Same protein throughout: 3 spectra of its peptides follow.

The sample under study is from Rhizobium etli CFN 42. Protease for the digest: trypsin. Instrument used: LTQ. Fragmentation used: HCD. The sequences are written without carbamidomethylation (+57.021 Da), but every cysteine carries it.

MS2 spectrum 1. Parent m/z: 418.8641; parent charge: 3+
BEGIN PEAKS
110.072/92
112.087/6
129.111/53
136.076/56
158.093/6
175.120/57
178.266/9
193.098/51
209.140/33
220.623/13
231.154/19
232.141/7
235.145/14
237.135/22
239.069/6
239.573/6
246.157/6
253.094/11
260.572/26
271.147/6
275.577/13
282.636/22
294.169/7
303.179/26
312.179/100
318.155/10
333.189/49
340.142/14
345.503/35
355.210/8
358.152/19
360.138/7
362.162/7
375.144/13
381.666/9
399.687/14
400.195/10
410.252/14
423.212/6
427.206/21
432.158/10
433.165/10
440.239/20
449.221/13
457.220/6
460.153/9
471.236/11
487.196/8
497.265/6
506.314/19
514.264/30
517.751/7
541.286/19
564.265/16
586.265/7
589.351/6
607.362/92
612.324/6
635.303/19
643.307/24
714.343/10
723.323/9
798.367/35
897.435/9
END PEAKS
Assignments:
175.120  y1 +R
312.179  y2 +H
427.206  y3 +D
564.265  y4 +H
282.636  y4 2+
635.303  y5 +A
318.155  y5 2+
798.367  y6 +Y
399.687  y6 2+
897.435  y7 +V
449.221  y7 2+
517.751  y8 2+ +H
345.503  y8 3+
358.152  b3 +GYH
457.220  b4 +V
158.093  y1-NH3
294.169  y2-H2O
340.142  b3-H2O
193.098  a2
209.140  internal HV-CO
237.135  internal HV
253.094  internal HD
471.236  internal HVYA
487.196  internal YAHD
110.072  Imm-H
112.087  Imm-R-NH3
136.076  Imm-Y
Assignment: GYHVYAHDHR, probability 0.99

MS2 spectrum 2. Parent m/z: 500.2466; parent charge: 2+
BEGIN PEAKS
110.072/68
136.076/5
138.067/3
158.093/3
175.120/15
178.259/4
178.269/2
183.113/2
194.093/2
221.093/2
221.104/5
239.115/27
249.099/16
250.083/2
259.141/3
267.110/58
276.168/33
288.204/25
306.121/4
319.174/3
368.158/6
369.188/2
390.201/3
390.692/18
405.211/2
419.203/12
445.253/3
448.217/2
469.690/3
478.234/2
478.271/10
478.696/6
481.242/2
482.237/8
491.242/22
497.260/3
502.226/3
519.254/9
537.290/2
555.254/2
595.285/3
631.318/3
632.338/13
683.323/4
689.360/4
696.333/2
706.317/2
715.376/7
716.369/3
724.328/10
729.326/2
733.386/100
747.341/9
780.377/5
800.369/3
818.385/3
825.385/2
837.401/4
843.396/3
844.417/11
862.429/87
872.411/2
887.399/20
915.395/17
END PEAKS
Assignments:
175.120  y1 +R
276.168  y2 +T
405.211  y3 +E
519.254  y4 +N
632.338  y5 +L
733.386  y6 +T
862.429  y7 +E
267.110  b2 +HE
368.158  b3 +T
481.242  b4 +L
595.285  b5 +N
724.328  b6 +E
158.093  y1-NH3
259.141  y2-NH3
502.226  y4-NH3
715.376  y6-H2O
844.417  y7-H2O
249.099  b2-H2O
706.317  b6-H2O
239.115  a2
696.333  a6
491.242  precursor-H2O 2+
110.072  Imm-H
Assignment: HETLNETR, probability 0.99

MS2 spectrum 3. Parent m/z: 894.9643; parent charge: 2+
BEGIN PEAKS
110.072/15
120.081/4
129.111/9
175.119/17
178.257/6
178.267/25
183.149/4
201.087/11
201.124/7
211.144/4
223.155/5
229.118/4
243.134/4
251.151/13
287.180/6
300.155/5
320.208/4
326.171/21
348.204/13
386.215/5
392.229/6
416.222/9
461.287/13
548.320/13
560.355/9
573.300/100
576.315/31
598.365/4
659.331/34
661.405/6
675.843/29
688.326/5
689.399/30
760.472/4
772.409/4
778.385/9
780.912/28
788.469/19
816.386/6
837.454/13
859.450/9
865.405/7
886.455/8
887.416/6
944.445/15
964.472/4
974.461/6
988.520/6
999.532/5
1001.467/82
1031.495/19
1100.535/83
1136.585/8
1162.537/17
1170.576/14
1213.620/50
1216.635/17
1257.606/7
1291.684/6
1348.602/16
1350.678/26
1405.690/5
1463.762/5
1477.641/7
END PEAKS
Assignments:
175.119  y1 +R
573.300  y5
688.326  y6 +D
816.386  y7 +Q
887.416  y8 +A
944.445  y9 +G
1001.467  y10 +G
1100.535  y11 +V
1213.620  y12 +L
1350.678  y13 +H
675.843  y13 2+
1463.762  y14 +I
780.912  y15 2+ +P
837.454  y16 2+ +L
229.118  b2 +DL
326.171  b3 +P
576.315  b5 +IH
689.399  b6 +L
788.469  b7 +V
1216.635  b12
201.124  a2
548.320  a5
661.405  a6
760.472  a7
886.455  precursor-NH3 2+
183.149  internal LP-CO
211.144  internal LP
223.155  internal IH-CO
251.151  internal IH
348.204  internal PIH
461.287  internal LPIH
560.355  internal PIHLV
110.072  Imm-H
Assignment: DLPIHLVGGAQDPATER, probability 0.99
Probable second peptide in the scan: AEIEGEMGDSLPGMQAR, 2+, precursor 895.91. Ions: b2 201.087, y6 659.331, y7 772.409, y8 859.450, y10 1031.495, y11 1162.537, y13 1348.602, y14 1477.641

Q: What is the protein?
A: Lysophospholipase protein (RHE_CH02875, Q2K693).

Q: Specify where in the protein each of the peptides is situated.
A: GYHVYAHDHR (54-63), DLPIHLVGGAQDPATER (238-254), HETLNETR (283-290).

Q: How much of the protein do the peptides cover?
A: 11% of the sequence (35 out of 309 residues).